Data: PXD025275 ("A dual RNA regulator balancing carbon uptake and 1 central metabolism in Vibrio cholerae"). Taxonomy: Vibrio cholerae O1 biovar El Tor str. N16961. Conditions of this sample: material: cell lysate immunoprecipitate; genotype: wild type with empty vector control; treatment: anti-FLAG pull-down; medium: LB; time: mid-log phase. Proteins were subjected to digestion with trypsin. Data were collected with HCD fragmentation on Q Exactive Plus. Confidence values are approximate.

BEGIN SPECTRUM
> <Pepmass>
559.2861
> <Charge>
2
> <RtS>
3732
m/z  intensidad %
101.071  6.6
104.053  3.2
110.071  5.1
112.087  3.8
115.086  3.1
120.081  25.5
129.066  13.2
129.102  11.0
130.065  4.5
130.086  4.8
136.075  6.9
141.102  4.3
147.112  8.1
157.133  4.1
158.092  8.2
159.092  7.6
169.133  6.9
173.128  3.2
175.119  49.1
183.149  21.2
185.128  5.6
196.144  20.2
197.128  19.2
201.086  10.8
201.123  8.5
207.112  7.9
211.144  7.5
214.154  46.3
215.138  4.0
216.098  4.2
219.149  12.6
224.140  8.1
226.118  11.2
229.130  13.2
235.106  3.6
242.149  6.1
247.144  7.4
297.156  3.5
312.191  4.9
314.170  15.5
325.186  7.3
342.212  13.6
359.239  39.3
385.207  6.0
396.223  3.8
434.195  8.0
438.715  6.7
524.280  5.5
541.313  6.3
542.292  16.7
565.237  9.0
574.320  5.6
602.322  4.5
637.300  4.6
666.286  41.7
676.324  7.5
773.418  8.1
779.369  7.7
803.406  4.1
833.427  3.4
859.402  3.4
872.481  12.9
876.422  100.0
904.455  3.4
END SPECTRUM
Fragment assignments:
876.422  y8
175.119  y1
214.154  a2
666.286  y6
183.149  int IP-28
197.128  int IT-18
565.237  y5
158.092  y1-17
224.140  b2-18
434.195  y4
779.369  y7
211.144  int IP
438.715  y8^2
101.071  a1
242.149  b2
312.191  int PIT
215.138  int IT
112.087  R-17 immonium
859.402  y8-17
104.053  M immonium
Ranking:
* QIPITMGSDR (confidence 0.99)
Formula: C46H80N14O16S
Monoisotopic mass: 1116.5597 Da
Precursor error: -1.9 ppm
Matched intensity: 49%
Bond coverage: 6 of 9
Protein match: Outer membrane protein assembly factor BamC (bamC, Q9KQ48)
Location: 221-230
Protein's organism: Vibrio cholerae
Neutral mass: 1116.558 Da
Residues the ladder does not order: Q1-I2, G7-D9